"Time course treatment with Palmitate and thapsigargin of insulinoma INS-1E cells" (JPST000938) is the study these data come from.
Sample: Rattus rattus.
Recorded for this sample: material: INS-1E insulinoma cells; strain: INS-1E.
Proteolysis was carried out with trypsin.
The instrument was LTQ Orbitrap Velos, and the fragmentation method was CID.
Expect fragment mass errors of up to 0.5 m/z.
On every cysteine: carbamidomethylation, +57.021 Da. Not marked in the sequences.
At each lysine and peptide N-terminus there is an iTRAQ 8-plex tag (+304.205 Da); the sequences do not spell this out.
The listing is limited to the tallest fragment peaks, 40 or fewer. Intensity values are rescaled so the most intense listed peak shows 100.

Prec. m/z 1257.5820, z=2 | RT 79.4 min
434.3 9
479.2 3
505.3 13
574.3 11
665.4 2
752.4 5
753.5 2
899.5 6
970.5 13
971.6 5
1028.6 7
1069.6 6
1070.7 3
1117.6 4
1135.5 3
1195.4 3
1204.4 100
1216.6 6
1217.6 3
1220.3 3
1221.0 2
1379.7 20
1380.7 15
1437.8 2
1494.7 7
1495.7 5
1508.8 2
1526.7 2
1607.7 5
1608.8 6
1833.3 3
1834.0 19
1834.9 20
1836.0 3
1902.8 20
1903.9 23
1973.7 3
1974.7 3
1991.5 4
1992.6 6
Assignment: EACP(ox)ELDYFVAFSSVSCGR
Est. probability: 70%
Measured neutral mass: 2513.149 Da
Peak assignments: 434.3 is b1, 479.2 is y4, 505.3 is b2, 752.4 is y7, 753.5 is y7 iso1, 899.5 is y8, 970.5 is y9, 971.6 is y9 iso1, 1069.6 is y10, 1070.7 is y10 iso1, 1117.6 is b7-H2O, 1135.5 is b7, 1216.6 is y11, 1217.6 is y11 iso1, 1379.7 is y12, 1380.7 is y12 iso1, 1494.7 is y13, 1495.7 is y13 iso1, 1526.7 is b10-H2O, 1607.7 is y14, 1608.8 is y14 iso1